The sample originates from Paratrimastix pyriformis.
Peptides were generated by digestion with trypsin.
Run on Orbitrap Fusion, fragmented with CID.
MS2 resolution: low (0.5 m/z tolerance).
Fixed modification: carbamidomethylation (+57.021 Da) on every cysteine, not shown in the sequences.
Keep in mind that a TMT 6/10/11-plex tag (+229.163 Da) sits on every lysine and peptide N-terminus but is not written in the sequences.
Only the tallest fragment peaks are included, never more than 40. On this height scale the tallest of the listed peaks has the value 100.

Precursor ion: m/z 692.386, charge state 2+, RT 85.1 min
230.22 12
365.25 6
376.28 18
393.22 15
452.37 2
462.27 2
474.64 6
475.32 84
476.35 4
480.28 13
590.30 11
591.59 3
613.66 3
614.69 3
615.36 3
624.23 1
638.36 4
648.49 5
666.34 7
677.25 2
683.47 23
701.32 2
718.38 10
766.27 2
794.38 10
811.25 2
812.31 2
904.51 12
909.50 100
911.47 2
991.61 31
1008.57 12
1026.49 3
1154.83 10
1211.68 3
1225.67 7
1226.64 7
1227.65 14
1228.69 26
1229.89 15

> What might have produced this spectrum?
YSWQDVK (99%)

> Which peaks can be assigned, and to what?
376.28 (y1 +K), 475.32 (y2 +V), 590.30 (y3 +D), 718.38 (y4 +Q), 904.51 (y5 +W), 991.61 (y6 +S), 393.22 (b1 +Y), 480.28 (b2 +S), 666.34 (b3 +W), 794.38 (b4 +Q), 909.50 (b5 +D), 1008.57 (b6 +V), 462.27 (b2-H2O), 648.49 (b3-H2O), 365.25 (a1), 452.37 (a2), 638.36 (a3), 683.47 (p-H2O 2+), 476.35 (y2 13C)

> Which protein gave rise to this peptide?
Serine/arginine-rich splicing factor 4 (PAPYR_10565, A0ABQ8U5N9), residues 102 to 108.

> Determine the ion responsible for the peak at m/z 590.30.
The peak at m/z 590.30 comes from y3, that is, the last 3 residues (DVK), charge 1+.

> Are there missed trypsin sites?
Missed cleavages: none.